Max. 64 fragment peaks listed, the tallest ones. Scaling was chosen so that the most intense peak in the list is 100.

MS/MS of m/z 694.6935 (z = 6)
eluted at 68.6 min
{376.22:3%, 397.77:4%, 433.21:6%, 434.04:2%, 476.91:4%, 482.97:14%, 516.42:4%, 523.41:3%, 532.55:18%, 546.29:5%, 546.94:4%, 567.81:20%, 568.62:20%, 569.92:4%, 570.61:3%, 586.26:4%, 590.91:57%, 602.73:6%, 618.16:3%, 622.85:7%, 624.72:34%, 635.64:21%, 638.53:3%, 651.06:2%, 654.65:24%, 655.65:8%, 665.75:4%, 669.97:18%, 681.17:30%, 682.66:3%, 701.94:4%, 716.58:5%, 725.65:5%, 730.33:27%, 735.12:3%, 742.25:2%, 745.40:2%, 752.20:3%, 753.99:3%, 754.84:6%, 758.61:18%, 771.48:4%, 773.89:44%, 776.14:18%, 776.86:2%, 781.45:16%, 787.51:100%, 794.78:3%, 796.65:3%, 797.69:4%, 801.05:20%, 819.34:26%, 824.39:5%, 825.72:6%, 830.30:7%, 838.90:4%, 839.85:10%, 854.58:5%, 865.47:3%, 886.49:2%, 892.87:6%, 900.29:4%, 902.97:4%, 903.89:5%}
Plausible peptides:
* (+229.16)-LPQPEAVVALLQGMQPDGEGPVAPGGWHNGPHAPWAPR [0.90]
Elemental formula: C186[13C]4H285N52[15N]O51S
Calculated mass: 4162.1162 Da
Share of listed intensity explained: 26%
Bonds covered: 6 of 37
Taxon: Homo sapiens
Measured neutral mass: 4162.117 Da
Ion assignments:
482.97  b7++
532.55  b8++
654.65  y19+++
681.17  b11++
787.51  y23+++
865.47  b6

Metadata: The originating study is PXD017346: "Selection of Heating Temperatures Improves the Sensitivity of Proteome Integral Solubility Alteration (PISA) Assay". Derived from Homo sapiens. Conditions of this sample: material: cell line lysate. Proteolysis: trypsin. Tandem mass spectra were obtained on Orbitrap Fusion by means of CID fragmentation. Expect fragment mass errors of up to 0.5 m/z.